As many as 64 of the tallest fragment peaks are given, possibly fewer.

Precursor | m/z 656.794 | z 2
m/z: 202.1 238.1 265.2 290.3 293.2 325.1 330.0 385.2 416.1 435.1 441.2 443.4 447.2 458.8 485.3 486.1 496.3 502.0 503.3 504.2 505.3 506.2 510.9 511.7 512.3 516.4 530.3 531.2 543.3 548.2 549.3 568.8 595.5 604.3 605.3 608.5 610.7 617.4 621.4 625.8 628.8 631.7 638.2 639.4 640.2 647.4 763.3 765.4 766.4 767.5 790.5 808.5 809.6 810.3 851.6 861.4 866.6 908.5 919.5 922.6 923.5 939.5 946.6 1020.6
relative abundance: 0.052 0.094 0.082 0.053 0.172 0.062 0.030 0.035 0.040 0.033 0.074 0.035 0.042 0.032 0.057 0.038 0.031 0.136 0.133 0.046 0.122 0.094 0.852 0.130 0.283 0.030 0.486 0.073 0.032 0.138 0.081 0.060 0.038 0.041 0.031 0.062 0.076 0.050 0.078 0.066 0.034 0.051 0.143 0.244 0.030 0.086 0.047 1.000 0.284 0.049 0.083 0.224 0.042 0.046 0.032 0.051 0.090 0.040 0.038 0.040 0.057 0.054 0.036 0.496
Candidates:
1. EYPGTPYSQRD | very high
Modifications: none; Formula: C57H81N15O21; Matched intensity: 61%; Protein: Caprin family member 2 (Caprin2, A0ABK0M449); Protein positions: 900-910; Taxon: Rattus norvegicus; Neutral mass: 1311.573 Da; Specificity: one end was not made by the enzyme; Order taken from the database: E1-Y2, P6-Y7, S8-Q9, R10-D11
Matched peaks: 265.2 a2, 290.3 y2, 293.2 b2, 447.2 b4, 502.0 y9-H2O++, 505.3 y4, 510.9 y9++, 530.3 b5-H2O, 531.2 b5-H2O 13C, 548.2 b5, 617.4 a6, 765.4 y6, 766.4 y6 13C, 790.5 b7-H2O, 808.5 b7, 809.6 b7 13C, 866.6 y7, 923.5 y8, 1020.6 y9

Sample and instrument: The sample analysed here came from Rattus norvegicus. Conditions of this sample: strain: CHO; material: cells; genotype: stable expression of RNG140-GFP; treatment: anti-GFP immunoprecipitation; extract: immunoprecipitate, in-gel trypsin digest. Enzymatic digestion was performed using trypsin. For these measurements the instrument was LTQ Orbitrap Elite. Fragment m/z values are accurate only to about 0.5.